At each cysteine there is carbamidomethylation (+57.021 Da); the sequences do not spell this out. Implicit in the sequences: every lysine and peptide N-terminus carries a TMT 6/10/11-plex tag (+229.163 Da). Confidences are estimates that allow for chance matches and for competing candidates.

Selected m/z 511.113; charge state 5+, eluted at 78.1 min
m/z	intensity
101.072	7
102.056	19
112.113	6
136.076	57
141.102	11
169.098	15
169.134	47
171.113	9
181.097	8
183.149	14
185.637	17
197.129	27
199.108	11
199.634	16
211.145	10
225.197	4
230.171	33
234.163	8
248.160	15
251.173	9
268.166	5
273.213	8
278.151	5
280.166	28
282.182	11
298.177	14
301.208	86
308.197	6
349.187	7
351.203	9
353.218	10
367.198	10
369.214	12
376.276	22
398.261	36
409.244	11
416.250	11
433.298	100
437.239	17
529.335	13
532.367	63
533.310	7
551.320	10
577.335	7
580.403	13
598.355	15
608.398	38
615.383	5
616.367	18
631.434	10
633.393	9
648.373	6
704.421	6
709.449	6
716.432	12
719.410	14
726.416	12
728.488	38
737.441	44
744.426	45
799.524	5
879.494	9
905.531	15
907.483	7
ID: APPIEPAPTPIAAPVTAPVVGK (0.99)
PTMs: only the fixed ones | Molecular formula: C114[13C]8H201N25[15N]2O31 | Cleavages seen: 11 of 21 | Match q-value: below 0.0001 | Protein match: Titin (Ttn, A2ASS6) | Location: 12824-12845 | Neutral mass: 2550.529 Da
Peak assignments:
| m/z | ion |
|---|---|
| 376.276 | y1 |
| 433.298 | y2 |
| 532.367 | y3 |
| 631.434 | y4 |
| 728.488 | y5 |
| 799.524 | y6 |
| 301.208 | b1 |
| 398.261 | b2 |
| 608.398 | b4 |
| 737.441 | b5 |
| 905.531 | b7 |
| 273.213 | a1 |
| 580.403 | a4 |
| 709.449 | a5 |
| 141.102 | internal-PA-CO |
| 169.098 | internal-PA |
| 169.134 | internal-PV-CO |
| 171.113 | internal-PT-CO |
| 181.097 | internal-PT-H2O |
| 183.149 | internal-PI-CO |
| 197.129 | internal-PV |
| 199.108 | internal-PT |
| 211.145 | internal-PI |
| 268.166 | internal-APV |
| 280.166 | internal-PVT-H2O |
| 282.182 | internal-PIA |
| 298.177 | internal-PVT |
| 308.197 | internal-PPI |
| 353.218 | internal-PIAA |
| 367.198 | internal-PAPT |
| 369.214 | internal-APVT |
| 409.244 | internal-PTPI |
| 437.239 | internal-PPIE |
| 551.320 | internal-PTPIAA |
| 577.335 | internal-PAPTPI |
| 102.056 | immonium E |
| 230.171 | cleaved tag |

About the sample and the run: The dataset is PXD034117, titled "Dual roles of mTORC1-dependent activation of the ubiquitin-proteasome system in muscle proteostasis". The origin of the sample is Mus musculus. Recorded for this sample: material: skeletal muscle. Enzyme used for proteolysis: trypsin. What were the spectra measured on? Q Exactive HF.